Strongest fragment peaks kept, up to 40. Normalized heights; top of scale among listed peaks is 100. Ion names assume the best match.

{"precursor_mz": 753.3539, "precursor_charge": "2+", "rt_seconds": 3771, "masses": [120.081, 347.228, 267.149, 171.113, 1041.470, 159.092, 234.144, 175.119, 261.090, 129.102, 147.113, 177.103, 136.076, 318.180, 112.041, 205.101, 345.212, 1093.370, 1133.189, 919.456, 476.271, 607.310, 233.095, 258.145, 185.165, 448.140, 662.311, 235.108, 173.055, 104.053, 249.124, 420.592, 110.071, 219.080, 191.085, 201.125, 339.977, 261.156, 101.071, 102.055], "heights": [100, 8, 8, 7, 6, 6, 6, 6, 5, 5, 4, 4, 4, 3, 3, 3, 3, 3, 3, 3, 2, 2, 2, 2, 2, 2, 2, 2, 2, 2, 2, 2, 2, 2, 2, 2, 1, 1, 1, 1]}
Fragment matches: 102.055 [imm E], 104.053 [imm M], 120.081 [imm F], 129.102 [y1-H2O], 147.113 [y1], 171.113 [b2], 191.085 [int(SM-CO)], 201.125 [int(IS)], 219.080 [int(SM)], 233.095 [int(ME-CO)], 234.144 [y2], 235.108 [int(FS)], 261.090 [int(ME)], 318.180 [b3], 347.228 [y3], 476.271 [y4], 607.310 [y5]
Likeliest peptide: LGFFSSMEMEISK
Probability: 0.99
Other candidates: none in contention
Modifications: none
Chemical formula: C67H104N14O21S2
Matched intensity: 69%
Backbone bonds with an ion: 7 of 12
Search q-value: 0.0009

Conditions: Digested with trypsin. The instrument was Q Exactive.